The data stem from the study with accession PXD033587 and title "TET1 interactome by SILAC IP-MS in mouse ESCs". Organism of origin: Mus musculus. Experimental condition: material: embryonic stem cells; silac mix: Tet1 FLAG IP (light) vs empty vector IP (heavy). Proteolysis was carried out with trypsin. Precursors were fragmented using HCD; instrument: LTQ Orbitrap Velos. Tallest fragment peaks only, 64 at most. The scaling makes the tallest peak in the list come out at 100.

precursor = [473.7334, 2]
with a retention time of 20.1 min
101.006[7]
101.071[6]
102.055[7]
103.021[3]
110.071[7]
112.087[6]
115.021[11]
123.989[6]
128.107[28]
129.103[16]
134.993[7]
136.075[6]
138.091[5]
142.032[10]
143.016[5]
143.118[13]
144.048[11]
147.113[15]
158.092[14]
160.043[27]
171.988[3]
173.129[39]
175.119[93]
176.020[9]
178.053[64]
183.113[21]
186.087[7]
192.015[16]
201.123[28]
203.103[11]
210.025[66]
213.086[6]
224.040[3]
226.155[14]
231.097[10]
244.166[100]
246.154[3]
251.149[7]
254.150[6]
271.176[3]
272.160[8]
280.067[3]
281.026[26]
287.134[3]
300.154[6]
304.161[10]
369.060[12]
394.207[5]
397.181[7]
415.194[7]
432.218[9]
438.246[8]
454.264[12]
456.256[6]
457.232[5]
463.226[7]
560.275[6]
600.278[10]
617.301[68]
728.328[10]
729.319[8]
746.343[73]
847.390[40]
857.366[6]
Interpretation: VTEGQQER (0.99)
Precursor mass error: +0.7 ppm
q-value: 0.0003
Species: Mus musculus
Neutral mass: 945.452 Da
Residues whose order the peaks leave open: none
Annotation:
- 101.071: immonium Q
- 102.055: immonium E
- 112.087: immonium R-NH3
- 158.092: y1-NH3
- 173.129: a2
- 175.119: y1
- 183.113: b2-H2O
- 186.087: internal GQ
- 201.123: b2
- 203.103: internal TE-CO
- 213.086: internal TE-H2O
- 231.097: internal TE
- 287.134: y2-NH3
- 304.161: y2
- 415.194: y3-NH3
- 432.218: y3
- 560.275: y4
- 600.278: y5-NH3
- 617.301: y5
- 728.328: y6-H2O
- 729.319: y6-NH3
- 746.343: y6
- 847.390: y7